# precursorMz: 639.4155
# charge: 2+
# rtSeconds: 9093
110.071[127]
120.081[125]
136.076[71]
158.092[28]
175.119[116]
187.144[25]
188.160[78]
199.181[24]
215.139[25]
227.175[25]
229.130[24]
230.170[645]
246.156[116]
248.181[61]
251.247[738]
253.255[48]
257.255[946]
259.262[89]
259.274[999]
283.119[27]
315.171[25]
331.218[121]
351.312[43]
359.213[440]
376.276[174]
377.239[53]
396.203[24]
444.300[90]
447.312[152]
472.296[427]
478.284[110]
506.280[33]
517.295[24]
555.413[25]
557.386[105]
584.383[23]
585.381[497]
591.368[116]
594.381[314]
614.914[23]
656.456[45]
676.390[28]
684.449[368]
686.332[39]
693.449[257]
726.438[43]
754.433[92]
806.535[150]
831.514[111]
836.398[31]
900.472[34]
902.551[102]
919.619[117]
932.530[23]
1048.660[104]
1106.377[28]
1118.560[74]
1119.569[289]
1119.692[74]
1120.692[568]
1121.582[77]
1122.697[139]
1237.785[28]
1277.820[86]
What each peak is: 376.276 [y1], 447.312 [y2], 594.381 [y3], 693.449 [y4], 806.535 [y5], 919.619 [y6], 359.213 [b1], 472.296 [b2], 585.381 [b3], 684.449 [b4], 831.514 [b5], 902.551 [b6], 331.218 [a1], 444.300 [a2], 557.386 [a3], 656.456 [a4], 1277.820 [prec], 120.081 [F immonium], 230.170 [tag ion]
Leading candidate: (+229.16)-ELLVFAK(+229.16) (confidence 0.99)
Precursor mass error: +0.3 ppm
Cleavages seen: 6 of 6

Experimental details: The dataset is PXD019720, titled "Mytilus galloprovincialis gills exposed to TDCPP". Sampled organism(s): Mytilus galloprovincialis. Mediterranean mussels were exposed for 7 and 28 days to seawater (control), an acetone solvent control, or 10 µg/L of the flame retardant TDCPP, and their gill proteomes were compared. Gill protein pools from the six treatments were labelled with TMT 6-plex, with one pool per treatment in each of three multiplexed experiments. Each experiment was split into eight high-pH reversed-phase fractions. Conditions of this sample: run type: fraction series; material: gills; mixed conditions: control, solvent control (acetone) and TDCPP 10 µg/L at 7 and 28 days; extract: high pH reversed-phase peptide fraction; fraction: fraction 7. Proteins were proteolysed with trypsin. Analysis was carried out on LTQ Orbitrap Elite.